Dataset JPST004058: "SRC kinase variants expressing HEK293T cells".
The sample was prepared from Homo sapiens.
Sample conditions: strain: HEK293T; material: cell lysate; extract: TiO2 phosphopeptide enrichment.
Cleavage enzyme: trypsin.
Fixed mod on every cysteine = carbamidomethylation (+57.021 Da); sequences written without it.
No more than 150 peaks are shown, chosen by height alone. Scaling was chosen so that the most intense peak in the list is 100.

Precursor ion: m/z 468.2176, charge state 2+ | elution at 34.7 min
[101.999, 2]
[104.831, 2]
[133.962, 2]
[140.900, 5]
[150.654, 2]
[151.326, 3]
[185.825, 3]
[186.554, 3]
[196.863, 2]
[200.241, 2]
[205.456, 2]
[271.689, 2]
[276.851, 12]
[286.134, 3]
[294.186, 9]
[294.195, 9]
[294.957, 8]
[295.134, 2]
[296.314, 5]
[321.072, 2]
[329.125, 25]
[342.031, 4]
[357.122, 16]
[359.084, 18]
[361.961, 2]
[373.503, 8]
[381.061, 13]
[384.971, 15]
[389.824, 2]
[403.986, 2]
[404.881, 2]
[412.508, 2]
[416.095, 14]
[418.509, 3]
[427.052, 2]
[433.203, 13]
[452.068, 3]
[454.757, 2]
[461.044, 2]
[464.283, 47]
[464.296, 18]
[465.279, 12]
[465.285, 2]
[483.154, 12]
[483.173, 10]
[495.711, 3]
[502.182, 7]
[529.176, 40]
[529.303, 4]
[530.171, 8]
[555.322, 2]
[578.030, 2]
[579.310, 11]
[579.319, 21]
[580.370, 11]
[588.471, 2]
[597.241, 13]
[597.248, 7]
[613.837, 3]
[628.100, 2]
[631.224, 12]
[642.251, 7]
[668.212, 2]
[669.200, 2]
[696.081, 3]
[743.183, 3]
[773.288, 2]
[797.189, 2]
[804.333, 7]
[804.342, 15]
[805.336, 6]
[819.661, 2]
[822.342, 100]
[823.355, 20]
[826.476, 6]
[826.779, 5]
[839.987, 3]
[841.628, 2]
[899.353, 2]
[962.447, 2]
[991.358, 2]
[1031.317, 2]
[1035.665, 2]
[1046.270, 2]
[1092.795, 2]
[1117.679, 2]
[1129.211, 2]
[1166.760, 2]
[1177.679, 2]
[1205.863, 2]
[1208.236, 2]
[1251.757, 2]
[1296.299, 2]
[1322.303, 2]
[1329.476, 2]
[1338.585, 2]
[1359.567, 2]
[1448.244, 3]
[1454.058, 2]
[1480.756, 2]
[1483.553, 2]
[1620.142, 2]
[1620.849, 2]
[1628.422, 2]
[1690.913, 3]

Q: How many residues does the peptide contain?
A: It has 7 residues.

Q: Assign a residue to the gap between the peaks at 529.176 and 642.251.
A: Peak-to-peak difference 113.075; matches leucine or isoleucine (L/I), residue mass 113.084.

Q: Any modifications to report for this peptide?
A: Yes. On the peptide: phosphorylation on Y2.

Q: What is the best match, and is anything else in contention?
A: LY(ph)DGLFK, probable

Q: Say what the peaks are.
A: 294.186 is y(2), 329.125 is a(2), 357.122 is b(2), 464.283 is y(4), 465.285 is y(4) 13C, 529.176 is b(4), 579.310 is y(5), 642.251 is b(5), 804.333 is y(6)-H2O, 805.336 is y(6)-H2O 13C, 822.342 is y(6)

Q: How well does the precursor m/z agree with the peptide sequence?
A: Referenced to the computed m/z of 468.2173, the error is +0.5 ppm.